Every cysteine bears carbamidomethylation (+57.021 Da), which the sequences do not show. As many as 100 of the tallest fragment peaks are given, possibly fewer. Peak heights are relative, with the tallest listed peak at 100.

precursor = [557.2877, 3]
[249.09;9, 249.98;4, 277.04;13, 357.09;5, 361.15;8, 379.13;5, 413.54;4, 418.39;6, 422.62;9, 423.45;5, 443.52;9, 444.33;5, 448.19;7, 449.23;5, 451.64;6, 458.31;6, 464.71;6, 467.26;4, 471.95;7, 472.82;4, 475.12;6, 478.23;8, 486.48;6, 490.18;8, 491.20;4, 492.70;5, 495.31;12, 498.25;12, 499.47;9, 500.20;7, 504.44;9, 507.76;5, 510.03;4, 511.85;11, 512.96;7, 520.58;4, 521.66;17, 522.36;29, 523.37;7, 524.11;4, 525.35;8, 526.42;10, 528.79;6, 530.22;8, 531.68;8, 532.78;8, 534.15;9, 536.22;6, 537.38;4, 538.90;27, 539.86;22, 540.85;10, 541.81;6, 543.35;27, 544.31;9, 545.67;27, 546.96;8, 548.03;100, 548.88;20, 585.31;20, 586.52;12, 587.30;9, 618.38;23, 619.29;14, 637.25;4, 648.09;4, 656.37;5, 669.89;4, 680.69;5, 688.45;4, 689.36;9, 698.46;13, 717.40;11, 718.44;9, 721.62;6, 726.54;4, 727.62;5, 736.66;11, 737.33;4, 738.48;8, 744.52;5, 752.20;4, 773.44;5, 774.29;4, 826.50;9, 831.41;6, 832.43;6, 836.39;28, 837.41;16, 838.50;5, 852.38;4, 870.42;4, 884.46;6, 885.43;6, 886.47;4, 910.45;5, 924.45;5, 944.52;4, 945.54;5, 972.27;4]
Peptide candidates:
1) QQTGDENAQLSPILR (prob. 0.90)
Precursor error: -1.1 ppm
Matched intensity: 10%
Cleavages seen: 5 of 14
Measured neutral mass: 1668.841 Da
Peak labels: [(422.62, "b8++"), (498.25, "y4"), (530.22, "b5"), (543.35, "b10++"), (585.31, "y5"), (698.46, "y6"), (826.50, "y7")]

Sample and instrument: Digestion was done with trypsin. Acquired with CID fragmentation. Fragment tolerance: 0.5 m/z.